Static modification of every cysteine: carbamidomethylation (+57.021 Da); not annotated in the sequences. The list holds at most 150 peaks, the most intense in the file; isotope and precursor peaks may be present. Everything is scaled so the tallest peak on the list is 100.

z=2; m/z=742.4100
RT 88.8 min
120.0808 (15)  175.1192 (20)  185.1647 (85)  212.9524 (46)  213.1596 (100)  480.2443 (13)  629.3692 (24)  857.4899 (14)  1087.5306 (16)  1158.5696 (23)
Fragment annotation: 175.1192 [y1] | 629.3692 [y7] | 857.4899 [y9] | 1087.5306 [y11] | 1158.5696 [y12] | 213.1596 [b2] | 185.1647 [a2]
ID: VLIADDLDGAAAALR
Estimated confidence: fairly confident
Chemical formula: C64H110N18O22 | Mass error: +0.8 ppm | Bond coverage: 6 of 14 | Order not shown by the fragments: V1-L2, L7-D8, G9-L14

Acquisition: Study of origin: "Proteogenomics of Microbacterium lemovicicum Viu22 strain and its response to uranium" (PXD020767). Sampled organism(s): Microbacterium sp. LEw-1055. Sample conditions: strain: Viu22. The peptides result from digestion with trypsin. The peptides were measured on Q Exactive HF.